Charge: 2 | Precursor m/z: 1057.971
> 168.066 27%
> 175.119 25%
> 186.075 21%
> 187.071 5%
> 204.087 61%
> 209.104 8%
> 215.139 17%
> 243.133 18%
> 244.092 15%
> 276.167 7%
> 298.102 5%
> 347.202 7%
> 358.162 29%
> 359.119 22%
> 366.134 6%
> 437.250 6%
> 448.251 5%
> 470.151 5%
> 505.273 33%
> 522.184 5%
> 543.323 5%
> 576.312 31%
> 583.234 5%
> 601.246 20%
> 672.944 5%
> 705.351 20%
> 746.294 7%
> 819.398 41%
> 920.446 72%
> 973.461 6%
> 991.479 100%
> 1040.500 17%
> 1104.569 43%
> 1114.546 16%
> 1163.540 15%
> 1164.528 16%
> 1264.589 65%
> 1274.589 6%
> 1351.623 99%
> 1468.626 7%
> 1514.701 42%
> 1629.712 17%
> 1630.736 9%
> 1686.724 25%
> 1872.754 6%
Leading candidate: LEDAGDYSC(+57.02)LATNEAGTATR 99%
Modifications: carbamidomethylation on C9 | Explained intensity: 76% | Bonds covered: 18 of 19 | Taxon: Dreissena polymorpha | Observed mass: 2113.927 Da
Fragment assignments:
175.119	y1
187.071	internal-DA
215.139	a2
243.133	b2
244.092	internal-NE
276.167	y2
347.202	y3
358.162	b3
359.119	internal-DAGD
448.251	y4
505.273	y5
576.312	y6
583.234	b6-H2O
601.246	b6
705.351	y7
746.294	b7-H2O
819.398	y8
920.446	y9
973.461	y10-H2O
991.479	y10
1104.569	y11
1264.589	y12
1351.623	y13
1514.701	y14
1629.712	y15
1686.724	y16

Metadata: Material from Dreissena polymorpha was analysed. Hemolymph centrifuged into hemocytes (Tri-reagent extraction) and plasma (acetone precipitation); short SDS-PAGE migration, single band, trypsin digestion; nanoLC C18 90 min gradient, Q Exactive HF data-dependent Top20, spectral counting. Enzyme used for proteolysis: trypsin. Measurements were performed with Q Exactive HF as the instrument.